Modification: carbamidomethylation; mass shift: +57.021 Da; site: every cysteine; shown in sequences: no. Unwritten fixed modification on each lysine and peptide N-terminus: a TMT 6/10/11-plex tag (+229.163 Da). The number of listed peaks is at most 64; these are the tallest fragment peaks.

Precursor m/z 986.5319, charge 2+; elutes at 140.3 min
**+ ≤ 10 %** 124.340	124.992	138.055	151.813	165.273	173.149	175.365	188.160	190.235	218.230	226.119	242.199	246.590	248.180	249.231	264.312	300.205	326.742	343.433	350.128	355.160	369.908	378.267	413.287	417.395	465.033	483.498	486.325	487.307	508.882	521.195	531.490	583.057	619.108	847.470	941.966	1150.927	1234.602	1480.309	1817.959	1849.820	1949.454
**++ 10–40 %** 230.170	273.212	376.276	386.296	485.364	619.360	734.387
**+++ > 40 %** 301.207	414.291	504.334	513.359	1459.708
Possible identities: {"ALVPQEEELDDQK": "99%"}
Chemical formula: C80[13C]8H144N18[15N]2O30 | Mass error: -3.7 ppm | Matched intensity: 85% | Cleavages seen: 9 of 12 | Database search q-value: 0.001 | Protein match: X-ray repair cross-complementing protein 6 (XRCC6, P12956) | Neutral mass: 1971.049 Da | Order taken from the database: P4-Q5
Peak identities: {"226.119": "int(PQ)", "230.170": "whole tag", "273.212": "a1", "301.207": "b1", "355.160": "int(PQE)", "376.276": "y1", "386.296": "a2", "414.291": "b2", "485.364": "a3", "486.325": "y2-H2O", "487.307": "y2-NH3", "504.334": "y2", "513.359": "b3", "619.360": "y3", "734.387": "y4", "847.470": "y5", "1234.602": "y8", "1459.708": "y10"}

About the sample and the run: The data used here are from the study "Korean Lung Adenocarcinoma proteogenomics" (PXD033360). The sample was obtained from Homo sapiens. Conditions of this sample: material: lung tissue; clinical group: never-smoker lung adenocarcinoma without EGFR or ALK alteration; extract: tryptic peptides, high-pH reversed-phase fraction, global proteome; fraction: 18. Proteins were subjected to digestion with trypsin. Instrument: Q Exactive, HCD.